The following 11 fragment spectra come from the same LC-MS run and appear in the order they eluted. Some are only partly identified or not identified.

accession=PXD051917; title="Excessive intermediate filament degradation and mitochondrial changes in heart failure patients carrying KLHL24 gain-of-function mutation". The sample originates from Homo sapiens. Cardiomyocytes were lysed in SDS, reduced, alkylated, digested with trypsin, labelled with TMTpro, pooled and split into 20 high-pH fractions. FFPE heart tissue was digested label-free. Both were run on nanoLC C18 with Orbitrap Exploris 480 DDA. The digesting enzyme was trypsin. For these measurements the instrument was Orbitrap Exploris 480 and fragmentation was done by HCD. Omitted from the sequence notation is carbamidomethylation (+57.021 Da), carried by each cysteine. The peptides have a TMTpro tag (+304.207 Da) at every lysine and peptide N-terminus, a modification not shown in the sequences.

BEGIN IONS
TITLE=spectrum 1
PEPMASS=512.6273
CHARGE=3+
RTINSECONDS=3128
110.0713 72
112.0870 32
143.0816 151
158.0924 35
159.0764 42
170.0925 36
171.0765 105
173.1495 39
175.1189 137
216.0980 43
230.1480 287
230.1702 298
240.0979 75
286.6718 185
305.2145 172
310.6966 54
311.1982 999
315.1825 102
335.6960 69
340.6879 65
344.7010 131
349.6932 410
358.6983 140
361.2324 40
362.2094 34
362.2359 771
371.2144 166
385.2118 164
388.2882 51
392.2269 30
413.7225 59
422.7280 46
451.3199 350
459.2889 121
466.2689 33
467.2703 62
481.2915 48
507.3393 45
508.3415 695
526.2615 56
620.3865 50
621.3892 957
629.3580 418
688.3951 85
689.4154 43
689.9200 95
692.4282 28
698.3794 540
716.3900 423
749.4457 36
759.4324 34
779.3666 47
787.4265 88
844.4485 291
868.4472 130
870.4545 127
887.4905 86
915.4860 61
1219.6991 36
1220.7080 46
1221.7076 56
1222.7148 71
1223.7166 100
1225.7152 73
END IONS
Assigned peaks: 451.3199 (y1); 508.3415 (y2); 621.3892 (y3); 311.1982 (y3++); 692.4282 (y4); 749.4457 (y5); 362.2359 (b1); 459.2889 (b2); 629.3580 (b4); 716.3900 (b5); 787.4265 (b6); 844.4485 (b7); 915.4860 (b8); 698.3794 (b5-H2O); 688.3951 (a5); 759.4324 (a6); 887.4905 (a8); 143.0816 (int P[+15.9949]G-CO); 159.0764 (int SA); 171.0765 (int P[+15.9949]G); 216.0980 (int GSA); 305.2145 (intact tag)
Proposed sequence: GPP[+15.9949]GSAGAP[+15.9949]GK (0.75); something unlisted (0.25)

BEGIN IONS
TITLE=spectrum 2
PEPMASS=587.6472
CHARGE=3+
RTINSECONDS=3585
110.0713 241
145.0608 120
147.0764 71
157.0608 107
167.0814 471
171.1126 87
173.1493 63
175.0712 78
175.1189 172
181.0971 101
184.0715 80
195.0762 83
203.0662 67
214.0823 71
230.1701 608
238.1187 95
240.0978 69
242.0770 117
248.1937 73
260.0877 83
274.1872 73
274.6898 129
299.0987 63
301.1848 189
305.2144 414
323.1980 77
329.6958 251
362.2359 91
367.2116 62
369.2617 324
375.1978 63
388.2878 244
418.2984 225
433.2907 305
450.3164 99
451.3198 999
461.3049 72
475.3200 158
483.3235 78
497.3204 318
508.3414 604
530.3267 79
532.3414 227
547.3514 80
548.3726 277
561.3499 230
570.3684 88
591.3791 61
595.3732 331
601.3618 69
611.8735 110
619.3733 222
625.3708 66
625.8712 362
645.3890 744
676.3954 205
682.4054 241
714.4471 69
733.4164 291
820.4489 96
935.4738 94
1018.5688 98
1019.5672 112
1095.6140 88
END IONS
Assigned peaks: 451.3198 (y1); 508.3414 (y2); 595.3732 (y3); 682.4054 (y4); 418.2984 (b1); 475.3200 (b2); 532.3414 (b3); 619.3733 (b4); 676.3954 (b5); 733.4164 (b6); 820.4489 (b7); 935.4738 (b8); 601.3618 (b4-H2O); 591.3791 (a4); 242.0770 (int GSN[+0.9840]-H2O); 260.0877 (int GSN[+0.9840]); 305.2144 (intact tag)
Proposed sequence: LGGSGGSN[+0.9840]GSSSGK (0.90)
Calculated monoisotopic mass: 1759.9198 Da | Protein match: RNA-binding protein 15 (RBM15, Q96T37) | Organism: Homo sapiens

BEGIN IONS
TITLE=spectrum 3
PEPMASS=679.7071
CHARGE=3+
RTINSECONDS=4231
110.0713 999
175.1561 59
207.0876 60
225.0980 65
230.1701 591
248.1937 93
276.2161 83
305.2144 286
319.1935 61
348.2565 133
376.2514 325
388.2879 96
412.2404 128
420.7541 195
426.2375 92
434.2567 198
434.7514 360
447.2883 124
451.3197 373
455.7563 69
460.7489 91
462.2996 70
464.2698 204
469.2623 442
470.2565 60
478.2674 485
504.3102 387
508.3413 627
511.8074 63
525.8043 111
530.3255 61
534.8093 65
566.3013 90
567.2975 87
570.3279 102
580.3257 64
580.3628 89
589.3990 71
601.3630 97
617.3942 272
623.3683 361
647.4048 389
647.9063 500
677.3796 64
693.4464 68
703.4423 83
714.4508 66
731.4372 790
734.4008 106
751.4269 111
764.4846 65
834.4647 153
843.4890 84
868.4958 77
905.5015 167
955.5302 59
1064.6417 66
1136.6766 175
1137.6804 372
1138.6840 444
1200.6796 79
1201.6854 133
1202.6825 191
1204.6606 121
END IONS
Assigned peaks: 451.3197 (y1); 508.3413 (y2); 623.3683 (y3); 751.4269 (y4); 376.2514 (b1); 504.3102 (b2); 617.3942 (b3); 731.4372 (b4); 868.4958 (b5); 434.7514 (b5++); 955.5302 (b6); 478.2674 (b6++); 534.8093 (b7++); 570.3279 (b8++); 734.4008 (y4-NH3); 834.4647 (y5-CH4SO); 905.5015 (y6-CH4SO); 426.2375 (b5-NH3++); 469.2623 (b6-H2O++); 525.8043 (b7-H2O++); 348.2565 (a1); 589.3990 (a3); 703.4423 (a4); 207.0876 (int HS-H2O); 225.0980 (int HS); 110.0713 (imm H); 305.2144 (intact tag)
Proposed sequence: AQINHSIAM[+15.9949]QN[+0.9840]GK (0.99)
Calculated monoisotopic mass: 2036.0970 Da | Protein match: Myozenin-2 (MYOZ2, Q9NPC6) | Organism: Homo sapiens

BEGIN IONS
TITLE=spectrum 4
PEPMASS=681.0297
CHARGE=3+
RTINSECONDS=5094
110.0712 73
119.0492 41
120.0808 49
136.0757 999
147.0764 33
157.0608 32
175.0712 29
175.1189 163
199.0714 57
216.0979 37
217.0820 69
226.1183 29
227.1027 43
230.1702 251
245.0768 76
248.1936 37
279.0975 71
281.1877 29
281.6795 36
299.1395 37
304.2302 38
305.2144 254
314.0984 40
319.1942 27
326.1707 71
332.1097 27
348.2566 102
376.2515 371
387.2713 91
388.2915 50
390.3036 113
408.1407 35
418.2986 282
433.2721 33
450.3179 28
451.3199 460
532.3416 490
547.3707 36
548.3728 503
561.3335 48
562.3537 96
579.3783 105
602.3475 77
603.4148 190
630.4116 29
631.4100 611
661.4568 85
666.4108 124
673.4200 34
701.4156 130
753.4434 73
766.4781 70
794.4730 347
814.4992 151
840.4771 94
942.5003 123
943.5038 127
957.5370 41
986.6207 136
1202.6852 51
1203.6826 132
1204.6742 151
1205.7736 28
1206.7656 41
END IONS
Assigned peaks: 451.3199 (y1); 579.3783 (y2); 666.4108 (y3); 753.4434 (y4); 840.4771 (y5); 418.2986 (b1); 532.3416 (b2); 631.4100 (b3); 794.4730 (b4); 957.5370 (b5); 562.3537 (y2-NH3); 281.6795 (y2-NH3++); 390.3036 (a1); 603.4148 (a3); 766.4781 (a4); 147.0764 (int SS-CO); 157.0608 (int SS-H2O); 175.0712 (int SS); 199.0714 (int ES-H2O); 216.0979 (int SQ); 217.0820 (int ES); 245.0768 (int N[+0.9840]E); 279.0975 (int YN[+0.9840]); 314.0984 (int N[+0.9840]ES-H2O); 332.1097 (int N[+0.9840]ES); 408.1407 (int YN[+0.9840]E); 136.0757 (imm Y); 305.2144 (intact tag)
Proposed sequence: INVYYN[+0.9840]ESSSQK (0.95)
Calculated monoisotopic mass: 2040.0661 Da | Protein match: Tubulin beta-6 chain (TUBB6, Q9BUF5) | Organism: Homo sapiens

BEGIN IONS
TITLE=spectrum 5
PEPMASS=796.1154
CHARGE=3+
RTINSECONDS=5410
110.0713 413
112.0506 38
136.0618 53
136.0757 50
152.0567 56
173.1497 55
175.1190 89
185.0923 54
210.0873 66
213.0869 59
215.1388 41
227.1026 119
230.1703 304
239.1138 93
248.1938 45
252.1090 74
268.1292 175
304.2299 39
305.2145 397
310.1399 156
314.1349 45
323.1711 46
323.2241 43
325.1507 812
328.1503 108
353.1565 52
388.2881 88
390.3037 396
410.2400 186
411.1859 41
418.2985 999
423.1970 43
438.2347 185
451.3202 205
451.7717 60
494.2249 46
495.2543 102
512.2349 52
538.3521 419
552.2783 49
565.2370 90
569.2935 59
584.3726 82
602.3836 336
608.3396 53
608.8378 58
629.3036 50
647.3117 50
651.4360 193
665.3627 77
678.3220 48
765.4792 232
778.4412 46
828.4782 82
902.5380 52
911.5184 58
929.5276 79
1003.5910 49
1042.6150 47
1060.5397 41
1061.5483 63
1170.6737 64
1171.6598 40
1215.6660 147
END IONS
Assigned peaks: 451.3202 (y1); 538.3521 (y2); 651.4360 (y3); 765.4792 (y4); 902.5380 (y5); 451.7717 (y5++); 1003.5910 (y6); 1215.6660 (y8); 608.3396 (y8++); 418.2985 (b1); 602.3836 (b3); 828.4782 (b5); 929.5276 (b6); 1042.6150 (b7); 1170.6737 (b8); 584.3726 (b3-H2O); 911.5184 (b6-H2O); 390.3037 (a1); 185.0923 (int PS); 213.0869 (int PD); 215.1388 (int TL); 227.1026 (int PE); 239.1138 (int TH); 252.1090 (int HN); 310.1399 (int PET-H2O); 314.1349 (int SPE); 328.1503 (int PET); 353.1565 (int THN); 411.1859 (int PSPE); 512.2349 (int PSPET); 565.2370 (int PDTHN); 569.2935 (int PETLQ); 678.3220 (int PDTHNI); 110.0713 (imm H); 305.2145 (intact tag); 608.8378 (y8++ iso1)
Proposed sequence: IPSPETLQPDTHNISK via the M+1 peak (0.99)
Calculated monoisotopic mass: 2384.3197 Da | Protein match: Isoform 6 of Titin (TTN, Q8WZ42-6) | Organism: Homo sapiens

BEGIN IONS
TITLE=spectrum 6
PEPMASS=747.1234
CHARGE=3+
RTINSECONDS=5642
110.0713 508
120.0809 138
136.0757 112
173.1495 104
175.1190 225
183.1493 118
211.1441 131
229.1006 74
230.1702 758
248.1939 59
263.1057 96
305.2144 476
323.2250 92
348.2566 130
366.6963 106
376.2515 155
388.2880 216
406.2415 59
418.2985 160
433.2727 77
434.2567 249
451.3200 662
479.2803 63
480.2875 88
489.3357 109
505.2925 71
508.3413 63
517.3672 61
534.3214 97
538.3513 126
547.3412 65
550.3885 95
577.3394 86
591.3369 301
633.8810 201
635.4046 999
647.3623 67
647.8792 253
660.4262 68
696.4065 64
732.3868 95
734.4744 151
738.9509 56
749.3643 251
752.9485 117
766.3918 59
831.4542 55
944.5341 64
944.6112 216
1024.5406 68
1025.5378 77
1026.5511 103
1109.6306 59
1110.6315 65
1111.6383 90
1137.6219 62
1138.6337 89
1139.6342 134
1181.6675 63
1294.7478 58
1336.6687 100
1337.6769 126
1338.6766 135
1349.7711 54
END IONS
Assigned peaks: 451.3200 (y1); 538.3513 (y2); 635.4046 (y3); 734.4744 (y4); 944.6112 (y6); 434.2567 (b1); 505.2925 (b2); 749.3643 (b4); 1181.6675 (b5); 591.3369 (b5++); 1294.7478 (b6); 647.8792 (b6++); 696.4065 (b7++); 752.9485 (b8++); 305.2144 (intact tag)
Proposed sequence: EAEDKIPLVPSK via the M+1 peak (0.99)
Calculated monoisotopic mass: 2237.3453 Da | Protein match: DNA-binding protein RFX5 (RFX5, P48382) | Organism: Homo sapiens

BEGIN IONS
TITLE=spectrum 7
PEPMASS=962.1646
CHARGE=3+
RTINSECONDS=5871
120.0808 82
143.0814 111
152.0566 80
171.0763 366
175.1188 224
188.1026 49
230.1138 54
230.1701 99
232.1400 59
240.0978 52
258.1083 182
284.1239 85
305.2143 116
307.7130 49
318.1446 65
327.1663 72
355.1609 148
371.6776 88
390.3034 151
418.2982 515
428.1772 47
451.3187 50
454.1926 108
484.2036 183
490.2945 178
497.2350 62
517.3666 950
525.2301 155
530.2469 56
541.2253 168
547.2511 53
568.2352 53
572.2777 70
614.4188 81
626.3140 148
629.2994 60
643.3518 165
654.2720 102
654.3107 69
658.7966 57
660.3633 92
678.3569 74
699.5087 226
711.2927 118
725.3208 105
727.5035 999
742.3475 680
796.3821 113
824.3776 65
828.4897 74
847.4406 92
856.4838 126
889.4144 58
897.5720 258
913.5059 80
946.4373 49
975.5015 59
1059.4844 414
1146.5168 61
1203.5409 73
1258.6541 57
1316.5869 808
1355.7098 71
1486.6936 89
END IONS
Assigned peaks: 175.1188 (y1); 232.1400 (y2); 643.3518 (y6); 847.4406 (y8); 975.5015 (y9); 1258.6541 (y12); 1355.7098 (y13); 678.3569 (y13++); 490.2945 (b2); 660.3633 (b4); 856.4838 (b6); 913.5059 (b7); 828.4897 (a6); 120.0808 (imm F); 305.2143 (intact tag)
Proposed sequence: GQP[+15.9949]GPVGPQGYNGPP[+15.9949]GLQGFP[+15.9949]GLQGR (0.40); something unlisted (0.60)

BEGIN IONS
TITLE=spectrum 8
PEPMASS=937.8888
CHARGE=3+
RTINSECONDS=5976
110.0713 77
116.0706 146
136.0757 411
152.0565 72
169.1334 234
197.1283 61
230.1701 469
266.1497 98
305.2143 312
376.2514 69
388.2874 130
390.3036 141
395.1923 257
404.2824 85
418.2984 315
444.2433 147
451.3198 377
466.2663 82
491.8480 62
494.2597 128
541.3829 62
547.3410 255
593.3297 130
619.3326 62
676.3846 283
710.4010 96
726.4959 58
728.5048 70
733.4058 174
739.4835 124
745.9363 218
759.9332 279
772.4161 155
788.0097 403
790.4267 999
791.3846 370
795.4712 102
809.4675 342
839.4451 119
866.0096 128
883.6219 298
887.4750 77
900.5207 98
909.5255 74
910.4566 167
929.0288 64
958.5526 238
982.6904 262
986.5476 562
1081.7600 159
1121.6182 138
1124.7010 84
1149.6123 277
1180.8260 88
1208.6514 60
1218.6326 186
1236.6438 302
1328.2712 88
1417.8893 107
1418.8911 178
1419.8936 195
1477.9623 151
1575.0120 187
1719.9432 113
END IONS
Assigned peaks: 451.3198 (y1); 883.6219 (y2); 982.6904 (y3); 491.8480 (y3++); 1081.7600 (y4); 541.3829 (y4++); 1180.8260 (y5); 1477.9623 (y8); 739.4835 (y8++); 1575.0120 (y9); 788.0097 (y9++); 418.2984 (b1); 547.3410 (b2); 676.3846 (b3); 733.4058 (b4); 790.4267 (b5); 887.4750 (b6); 986.5476 (b7); 1149.6123 (b8); 1236.6438 (b9); 772.4161 (b5-H2O); 1218.6326 (b9-H2O); 390.3036 (a1); 958.5526 (a7); 1121.6182 (a8); 1208.6514 (a9); 169.1334 (int PV-CO); 197.1283 (int PV); 266.1497 (int PPA); 395.1923 (int PPAE); 494.2597 (int PPAEV); 593.3297 (int PPAEVV); 136.0757 (imm Y); 305.2143 (intact tag)
Proposed sequence: LEEGGPVYSPPAEVVVKK via the M+1 peak (0.99)
Calculated monoisotopic mass: 2809.6411 Da | Protein match: Mitochondrial proton/calcium exchanger protein (LETM1, O95202) | Organism: Homo sapiens

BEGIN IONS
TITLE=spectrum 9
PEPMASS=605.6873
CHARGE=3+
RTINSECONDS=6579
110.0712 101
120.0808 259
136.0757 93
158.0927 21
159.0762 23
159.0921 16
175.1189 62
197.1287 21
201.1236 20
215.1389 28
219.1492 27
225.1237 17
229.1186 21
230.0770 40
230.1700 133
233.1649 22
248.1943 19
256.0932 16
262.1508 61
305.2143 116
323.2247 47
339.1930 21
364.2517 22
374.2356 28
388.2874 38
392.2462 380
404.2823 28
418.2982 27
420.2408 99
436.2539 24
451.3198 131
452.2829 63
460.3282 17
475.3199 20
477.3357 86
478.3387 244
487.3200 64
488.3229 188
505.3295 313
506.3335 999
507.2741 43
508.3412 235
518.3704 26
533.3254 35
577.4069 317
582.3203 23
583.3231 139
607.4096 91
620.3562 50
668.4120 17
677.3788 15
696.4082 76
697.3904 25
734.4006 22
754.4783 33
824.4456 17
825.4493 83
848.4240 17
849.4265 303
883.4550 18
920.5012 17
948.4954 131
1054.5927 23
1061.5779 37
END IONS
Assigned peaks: 451.3198 (y1); 508.3412 (y2); 607.4096 (y3); 754.4783 (y4); 420.2408 (b1); 507.2741 (b2); 620.3562 (b3); 677.3788 (b4); 734.4006 (b5); 849.4265 (b6); 948.4954 (b7); 1061.5779 (b8); 392.2462 (a1); 920.5012 (a7); 230.0770 (int GGD); 120.0808 (imm F); 305.2143 (intact tag)
Proposed sequence: N[+0.9840]SLGGDVLFVGK (0.99)
Calculated monoisotopic mass: 1814.0435 Da | Protein match: 5'-3' exoribonuclease 2 (XRN2, Q9H0D6) | Organism: Homo sapiens

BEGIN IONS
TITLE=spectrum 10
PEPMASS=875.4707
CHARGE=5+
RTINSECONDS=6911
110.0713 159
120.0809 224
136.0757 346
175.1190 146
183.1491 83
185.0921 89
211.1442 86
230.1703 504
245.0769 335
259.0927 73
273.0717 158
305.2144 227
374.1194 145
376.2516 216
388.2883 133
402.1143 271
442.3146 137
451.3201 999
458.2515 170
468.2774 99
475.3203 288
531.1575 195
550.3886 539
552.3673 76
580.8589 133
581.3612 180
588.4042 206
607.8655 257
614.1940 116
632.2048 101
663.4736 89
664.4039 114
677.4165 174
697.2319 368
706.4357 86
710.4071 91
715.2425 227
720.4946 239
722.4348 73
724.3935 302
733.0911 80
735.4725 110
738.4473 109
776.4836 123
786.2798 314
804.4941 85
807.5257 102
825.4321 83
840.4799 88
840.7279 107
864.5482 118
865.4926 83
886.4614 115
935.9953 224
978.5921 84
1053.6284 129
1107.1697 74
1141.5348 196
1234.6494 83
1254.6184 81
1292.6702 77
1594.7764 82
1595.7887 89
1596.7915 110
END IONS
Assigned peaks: 451.3201 (y1); 552.3673 (y2); 1053.6284 (y6); 1107.1697 (y14++); 738.4473 (y14+++); 468.2774 (b1); 581.3612 (b2); 710.4071 (b3); 825.4321 (b4); 1141.5348 (b7); 1254.6184 (b8); 374.1194 (int EQ[+0.9840]D); 110.0713 (imm H); 120.0809 (imm F); 136.0757 (imm Y); 305.2144 (intact tag)
Proposed sequence: YLEDNSDLFSEQ[+0.9840]DVTVPPKPVSLHPLYQTK (0.65); YLEDNSDLFSEQDVTVPPKPVSLHPLYQTK via the M+1 peak (0.25)
Deamidation and a 13C precursor both add about 1 Da.
Protein match: Muscular LMNA-interacting protein (MLIP, Q5VWP3) | Organism: Homo sapiens

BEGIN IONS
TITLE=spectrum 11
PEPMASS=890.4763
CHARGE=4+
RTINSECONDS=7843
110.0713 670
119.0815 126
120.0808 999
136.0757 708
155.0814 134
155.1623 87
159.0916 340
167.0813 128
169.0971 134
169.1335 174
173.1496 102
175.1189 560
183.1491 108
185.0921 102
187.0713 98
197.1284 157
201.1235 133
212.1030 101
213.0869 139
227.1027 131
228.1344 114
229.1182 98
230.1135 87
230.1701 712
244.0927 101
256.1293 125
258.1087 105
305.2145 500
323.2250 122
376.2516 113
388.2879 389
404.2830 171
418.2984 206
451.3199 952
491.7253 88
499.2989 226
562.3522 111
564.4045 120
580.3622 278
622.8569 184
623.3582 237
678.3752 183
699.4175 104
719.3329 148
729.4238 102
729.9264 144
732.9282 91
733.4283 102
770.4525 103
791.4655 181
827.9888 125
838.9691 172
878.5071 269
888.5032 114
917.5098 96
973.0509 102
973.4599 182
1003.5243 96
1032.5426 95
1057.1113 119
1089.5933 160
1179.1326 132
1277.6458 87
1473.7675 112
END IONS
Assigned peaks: 175.1189 (y1); 499.2989 (y4); 699.4175 (y6); 770.4525 (y7); 917.5098 (y8); 1032.5426 (y9); 1277.6458 (y12); 1473.7675 (y14); 376.2516 (b1); 678.3752 (b4); 791.4655 (b5); 256.1293 (int PSA); 120.0808 (imm F); 305.2145 (intact tag)
Proposed sequence: ASSQLSGQELNPSALPSLPVSSADFASLPNLR via the M+1 peak (0.90)
Calculated monoisotopic mass: 3556.8698 Da | Protein match: Muscular LMNA-interacting protein (MLIP, Q5VWP3) | Organism: Homo sapiens